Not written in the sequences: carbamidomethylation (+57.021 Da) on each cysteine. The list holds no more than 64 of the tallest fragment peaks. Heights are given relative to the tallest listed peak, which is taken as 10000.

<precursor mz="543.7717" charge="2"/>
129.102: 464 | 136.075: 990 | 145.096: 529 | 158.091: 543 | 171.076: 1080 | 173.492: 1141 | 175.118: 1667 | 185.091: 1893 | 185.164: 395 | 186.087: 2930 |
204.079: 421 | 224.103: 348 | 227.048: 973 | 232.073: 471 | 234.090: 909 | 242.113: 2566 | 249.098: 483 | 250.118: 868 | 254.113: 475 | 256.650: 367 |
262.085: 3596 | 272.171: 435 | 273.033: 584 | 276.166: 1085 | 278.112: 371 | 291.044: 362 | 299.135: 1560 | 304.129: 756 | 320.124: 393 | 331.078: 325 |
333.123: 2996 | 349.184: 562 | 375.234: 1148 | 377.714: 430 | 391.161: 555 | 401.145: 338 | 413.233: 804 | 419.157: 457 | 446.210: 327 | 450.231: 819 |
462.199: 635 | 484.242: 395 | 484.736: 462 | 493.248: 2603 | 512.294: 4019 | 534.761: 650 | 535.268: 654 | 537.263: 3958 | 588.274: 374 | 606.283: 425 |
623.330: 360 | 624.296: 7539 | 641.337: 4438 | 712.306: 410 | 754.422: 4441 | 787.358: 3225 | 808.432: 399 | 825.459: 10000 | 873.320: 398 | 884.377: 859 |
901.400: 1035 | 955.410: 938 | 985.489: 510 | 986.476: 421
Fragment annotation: 175.118 y1 +R, 276.166 y2 +T, 375.234 y3 +V, 512.294 y4 +H, 256.650 y4++, 641.337 y5 +E, 754.422 y6 +L, 377.714 y6++, 825.459 y7 +A, 413.233 y7++, 985.489 y8 +C, 493.248 y8++, 262.085 b2 +TC, 333.123 b3 +A, 446.210 b4 +L, 712.306 b6 +EH, 158.091 y1-NH3, 623.330 y5-H2O, 808.432 y7-NH3, 484.242 y8-H2O++, 484.736 y8-NH3++, 234.090 a2, 534.761 prec-H2O++, 204.079 int CA-CO, 232.073 int CA
Leading candidate: TCALEHVTR
Assignment confidence: almost certain, 99%
Modifications: only the fixed ones
Elemental formula: C44H75N15O15S
Calculated mass: 1085.5288 Da
Precursor mass error: +0.1 ppm
Cleavages seen: 8 of 8
Protein: Pleckstrin homology domain-containing family O member 2 (Plekho2, Q8K124)
Observed mass: 1085.529 Da
Residues whose order the peaks leave open: none

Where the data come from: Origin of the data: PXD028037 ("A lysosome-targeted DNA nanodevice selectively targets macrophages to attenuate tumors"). The analysed material came from Mus musculus. Digest: trypsin. Mass spectrometer Orbitrap Fusion Lumos, fragmentation HCD.